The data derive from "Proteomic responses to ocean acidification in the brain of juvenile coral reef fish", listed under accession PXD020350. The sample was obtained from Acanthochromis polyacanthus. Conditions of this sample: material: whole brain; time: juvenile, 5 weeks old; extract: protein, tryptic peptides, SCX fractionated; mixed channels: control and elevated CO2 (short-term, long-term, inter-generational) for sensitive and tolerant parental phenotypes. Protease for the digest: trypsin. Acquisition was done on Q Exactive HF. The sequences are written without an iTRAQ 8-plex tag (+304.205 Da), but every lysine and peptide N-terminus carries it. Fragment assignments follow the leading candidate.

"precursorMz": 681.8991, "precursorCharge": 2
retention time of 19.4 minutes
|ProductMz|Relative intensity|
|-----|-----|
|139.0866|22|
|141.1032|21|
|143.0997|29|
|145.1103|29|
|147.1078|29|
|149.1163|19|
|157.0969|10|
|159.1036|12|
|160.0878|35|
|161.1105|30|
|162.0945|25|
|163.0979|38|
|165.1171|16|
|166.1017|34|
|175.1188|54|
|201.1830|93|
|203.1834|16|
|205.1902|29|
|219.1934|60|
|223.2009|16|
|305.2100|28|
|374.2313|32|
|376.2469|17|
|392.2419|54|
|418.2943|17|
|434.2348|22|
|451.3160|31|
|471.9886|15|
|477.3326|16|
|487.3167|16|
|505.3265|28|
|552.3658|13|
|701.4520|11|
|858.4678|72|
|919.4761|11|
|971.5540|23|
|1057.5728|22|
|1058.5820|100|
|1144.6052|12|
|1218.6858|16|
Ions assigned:
y1 +R: 175.1188
y4 +TSA: 434.2348
y8: 858.4678
y9 +L: 971.5540
b1 +S: 392.2419
b2 +L: 505.3265
b4 +PV: 701.4520
b2-H2O: 487.3167
a2: 477.3326
cleaved tag: 305.2100
Possible identities:
- SLPVVETSAR [firm]
Formula: C52[13C]7H103N16[15N]O19; Precursor error: +1.1 ppm; Share of listed intensity explained: 28%; Precursor neutral mass: 1361.784 Da